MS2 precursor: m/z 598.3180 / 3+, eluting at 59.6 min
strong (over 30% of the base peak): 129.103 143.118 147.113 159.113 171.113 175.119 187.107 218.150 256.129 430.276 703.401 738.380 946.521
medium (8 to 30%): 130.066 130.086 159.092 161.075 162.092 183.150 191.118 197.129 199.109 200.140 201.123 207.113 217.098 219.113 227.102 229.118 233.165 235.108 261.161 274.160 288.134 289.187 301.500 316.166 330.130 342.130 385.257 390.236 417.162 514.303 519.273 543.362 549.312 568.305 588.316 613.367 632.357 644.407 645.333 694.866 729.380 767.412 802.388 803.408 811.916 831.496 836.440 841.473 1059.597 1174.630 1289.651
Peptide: VAFSVDDIDKALETAAK
Confidence: firm
Other contenders: none
Mods: none; Precursor mass error: +3.7 ppm; Matched intensity: 59%; Cleavages seen: 15 of 16; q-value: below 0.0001; Order not fixed by the main ion series: V1-A2
Fragment annotation:
  143.118 a2
  171.113 b2
  129.103 y1-H2O
  946.521 y9
  738.380 y14^2+
  703.401 y7
  218.150 y2
  147.113 y1
  187.107 y4-NH3^2+
  235.108 FS internal
  201.123 y2-NH3
  390.236 y4
  1289.651 y12
  694.866 y13^2+
  207.113 FS-CO internal
  191.118 AF-CO internal
  645.333 y12^2+
  130.086 y1-NH3
  632.357 y6
  811.916 y15^2+
  831.496 y8
  330.130 VDD internal
  519.273 y5
  1174.630 y11
  289.187 y3
  229.118 DI internal
  803.408 y15-NH3^2+
  729.380 y14-H2O^2+
  417.162 SVDD internal
  219.113 AF internal
  217.098 FS-H2O internal
  200.140 y2-H2O
  1059.597 y10

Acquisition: The sample comes from Streptomyces peucetius subsp. caesius. Digestion of the proteins employed trypsin. Measured on Q Exactive HF (HCD).